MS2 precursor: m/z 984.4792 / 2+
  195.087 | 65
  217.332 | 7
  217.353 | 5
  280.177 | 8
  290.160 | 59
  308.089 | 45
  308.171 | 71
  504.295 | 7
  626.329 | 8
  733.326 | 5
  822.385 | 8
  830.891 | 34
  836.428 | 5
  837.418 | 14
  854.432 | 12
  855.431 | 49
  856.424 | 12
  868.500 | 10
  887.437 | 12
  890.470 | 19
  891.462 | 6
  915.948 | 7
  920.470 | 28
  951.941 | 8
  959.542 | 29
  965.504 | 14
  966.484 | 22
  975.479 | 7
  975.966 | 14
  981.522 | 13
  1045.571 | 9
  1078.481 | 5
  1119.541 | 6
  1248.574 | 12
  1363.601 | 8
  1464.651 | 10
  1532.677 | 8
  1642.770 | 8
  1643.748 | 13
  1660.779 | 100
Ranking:
- HGIPVTDENDNRLGESSK: 0.90
Mods: none | Calculated monoisotopic mass: 1966.9344 Da | Precursor error: +4.8 ppm | Measured neutral mass: 1966.944 Da
Marked peaks:
  195.087 | 65 "b2"
  217.332 | 7 "none"
  217.353 | 5 "none"
  280.177 | 8 "a3"
  290.160 | 59 "b3-18"
  308.089 | 45 "none"
  308.171 | 71 "b3"
  504.295 | 7 "b5"
  626.329 | 8 "none"
  733.326 | 5 "none"
  822.385 | 8 "y15-17(2+)"
  830.891 | 34 "y15(2+)"
  836.428 | 5 "none"
  837.418 | 14 "none"
  854.432 | 12 "none"
  855.431 | 49 "none"
  856.424 | 12 "none"
  868.500 | 10 "none"
  887.437 | 12 "y16(2+)"
  890.470 | 19 "y8"
  891.462 | 6 "none"
  915.948 | 7 "y17(2+)"
  920.470 | 28 "none"
  951.941 | 8 "none"
  959.542 | 29 "none"
  965.504 | 14 "none"
  966.484 | 22 "none"
  975.479 | 7 "precursor-18(2+)"
  975.966 | 14 "precursor-17(2+)"
  981.522 | 13 "none"
  1045.571 | 9 "none"
  1078.481 | 5 "b10"
  1119.541 | 6 "y10"
  1248.574 | 12 "y11"
  1363.601 | 8 "y12"
  1464.651 | 10 "y13"
  1532.677 | 8 "none"
  1642.770 | 8 "y15-18"
  1643.748 | 13 "y15-17"
  1660.779 | 100 "y15"

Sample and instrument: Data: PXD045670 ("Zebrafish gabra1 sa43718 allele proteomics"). Sample origin: Danio rerio. Recorded for this sample: material: whole brain homogenate. Protease used: trypsin. Acquired on Q Exactive.